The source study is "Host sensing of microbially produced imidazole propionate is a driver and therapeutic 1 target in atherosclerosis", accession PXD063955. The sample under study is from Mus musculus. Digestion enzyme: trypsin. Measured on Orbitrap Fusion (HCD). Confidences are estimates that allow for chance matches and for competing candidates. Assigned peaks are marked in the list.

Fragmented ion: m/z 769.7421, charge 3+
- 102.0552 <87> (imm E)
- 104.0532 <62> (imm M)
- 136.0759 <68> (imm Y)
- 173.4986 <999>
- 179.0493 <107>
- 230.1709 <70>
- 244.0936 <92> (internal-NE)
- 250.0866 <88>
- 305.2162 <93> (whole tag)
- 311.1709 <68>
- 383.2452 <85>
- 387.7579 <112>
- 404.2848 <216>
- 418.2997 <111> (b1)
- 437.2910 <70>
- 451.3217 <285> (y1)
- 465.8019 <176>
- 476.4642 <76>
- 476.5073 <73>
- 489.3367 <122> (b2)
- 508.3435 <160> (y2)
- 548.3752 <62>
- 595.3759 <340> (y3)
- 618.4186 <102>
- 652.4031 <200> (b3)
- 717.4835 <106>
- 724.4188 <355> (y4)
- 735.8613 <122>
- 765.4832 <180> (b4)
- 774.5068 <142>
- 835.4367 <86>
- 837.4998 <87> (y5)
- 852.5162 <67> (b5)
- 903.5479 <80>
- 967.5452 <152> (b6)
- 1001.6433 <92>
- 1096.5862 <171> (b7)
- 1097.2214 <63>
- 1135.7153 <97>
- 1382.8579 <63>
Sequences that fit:
1. [TMTpro]-LAYLSDEMNEIESGK[TMTpro], probability 99%
Mods: a TMTpro tag on the N-terminus and a TMTpro tag on K15; Monoisotopic mass: 2306.1961 Da; Explained intensity: 46%; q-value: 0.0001; Protein match: Exosome complex exonuclease RRP44 (Dis3, Q9CSH3); Protein's organism: Mus musculus; Precursor neutral mass: 2306.204 Da; Stretches of unproven order: M8-E10